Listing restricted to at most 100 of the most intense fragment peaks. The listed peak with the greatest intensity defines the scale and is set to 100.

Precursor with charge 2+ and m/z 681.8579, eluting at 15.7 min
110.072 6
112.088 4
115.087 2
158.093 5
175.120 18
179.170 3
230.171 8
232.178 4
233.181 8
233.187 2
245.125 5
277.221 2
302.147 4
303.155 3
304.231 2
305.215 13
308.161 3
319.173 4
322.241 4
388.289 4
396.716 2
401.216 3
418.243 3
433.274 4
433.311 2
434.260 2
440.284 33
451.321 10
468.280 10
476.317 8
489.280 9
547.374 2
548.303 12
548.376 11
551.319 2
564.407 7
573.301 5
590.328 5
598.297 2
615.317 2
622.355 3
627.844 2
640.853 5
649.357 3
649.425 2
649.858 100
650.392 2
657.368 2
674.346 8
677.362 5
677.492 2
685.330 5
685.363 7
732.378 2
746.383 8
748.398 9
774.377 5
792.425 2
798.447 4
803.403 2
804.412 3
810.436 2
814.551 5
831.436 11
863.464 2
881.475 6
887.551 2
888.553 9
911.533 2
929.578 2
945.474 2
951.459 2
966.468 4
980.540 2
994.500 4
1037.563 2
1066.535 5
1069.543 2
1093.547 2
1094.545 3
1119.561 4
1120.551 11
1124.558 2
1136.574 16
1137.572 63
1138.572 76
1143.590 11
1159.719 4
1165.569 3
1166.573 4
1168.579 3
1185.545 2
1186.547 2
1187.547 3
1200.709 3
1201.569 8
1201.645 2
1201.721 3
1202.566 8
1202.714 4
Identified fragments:
y1+ +R	175.120
y3+ +GS	319.173
y4+ +V	418.243
y5+ +A	489.280
y6+ +T	590.328
y7+ +S	677.362
y8+ +A	748.398
b1+ +[+304.2071]-Y	468.280
b2+ +M[+15.9949]	615.317
b6+	945.474
y1-NH3+	158.093
y2-NH3+	245.125
y3-NH3+	302.147
y4-NH3+	401.216
y6-NH3+	573.301
y9-CH4SO+	831.436
b2-CH4SO+	551.319
b3-CH4SO+	622.355
b5-CH4SO+	810.436
b6-CH4SO+	881.475
b7-CH4SO+	980.540
b8-CH4SO+	1037.563
a1+	440.284
prec-CH4SO++	649.858
immonium R-NH3	112.088
tag ion	305.215
Leading candidate: [+304.2071]-YM[+15.9949]ASTAVGSR
Chance of being right: 0.99
Alternatives: none close
PTMs: a TMTpro tag on the N-terminus and oxidation on M2
Molecular formula: C51[13C]7H96N14[15N]2O19S
Calculated mass: 1361.6934 Da
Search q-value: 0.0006
Protein: Supervillin (Svil, Q8K4L3)
Organism: Mus musculus
Order not fixed by the main ion series: G8-S9

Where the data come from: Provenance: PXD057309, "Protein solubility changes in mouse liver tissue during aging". Organism: Mus musculus. Recorded for this sample: run type: fraction series; material: liver; fraction: 40. Proteins were cut into peptides with trypsin. Instrument and fragmentation method: Orbitrap Exploris 480, HCD.